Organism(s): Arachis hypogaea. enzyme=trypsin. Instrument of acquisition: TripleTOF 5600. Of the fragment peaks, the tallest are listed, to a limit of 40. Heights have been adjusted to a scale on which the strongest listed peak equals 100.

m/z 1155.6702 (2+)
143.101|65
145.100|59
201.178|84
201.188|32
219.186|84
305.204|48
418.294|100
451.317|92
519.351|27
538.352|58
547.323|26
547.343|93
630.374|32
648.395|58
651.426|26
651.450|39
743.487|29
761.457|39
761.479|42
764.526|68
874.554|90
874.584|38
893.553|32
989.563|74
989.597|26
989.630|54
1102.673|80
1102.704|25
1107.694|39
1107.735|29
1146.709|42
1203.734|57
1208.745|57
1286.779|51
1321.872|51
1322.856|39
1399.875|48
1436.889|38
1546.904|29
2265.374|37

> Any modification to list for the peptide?
Yes. To report: an iTRAQ 8-plex tag on the N-terminus and an iTRAQ 8-plex tag on K15.

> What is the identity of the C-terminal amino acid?
Lysine (K).

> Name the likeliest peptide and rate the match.
(itraq8)-LETLIDLTTIEILSK(itraq8)
How sure: near certain, 99%
Other possibilities: n/a

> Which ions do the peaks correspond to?
451.32 → y1 +K(itraq8)
538.35 → y2 +S
651.43 → y3 +L
764.53 → y4 +I
893.55 → y5 +E
1107.69 → y7 +TI
1208.75 → y8 +T
418.29 → b1 +(itraq8)-L
547.34 → b2 +E
648.40 → b3 +T
761.48 → b4 +L
874.55 → b5 +I
989.60 → b6 +D
1102.67 → b7 +L
1203.73 → b8 +T
1546.90 → b11 +TIE
989.63 → y6-NH3
630.37 → b3-H2O
1286.78 → b9-H2O
519.35 → a2
1146.71 → prec-H2O²⁺

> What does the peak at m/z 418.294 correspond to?
m/z 418.294, ion b1, the first residue (L), charge 1+.

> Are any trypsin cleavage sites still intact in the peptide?
Zero.

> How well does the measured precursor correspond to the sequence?
The theoretical m/z is 1155.7032, which gives an error of -28.6 ppm.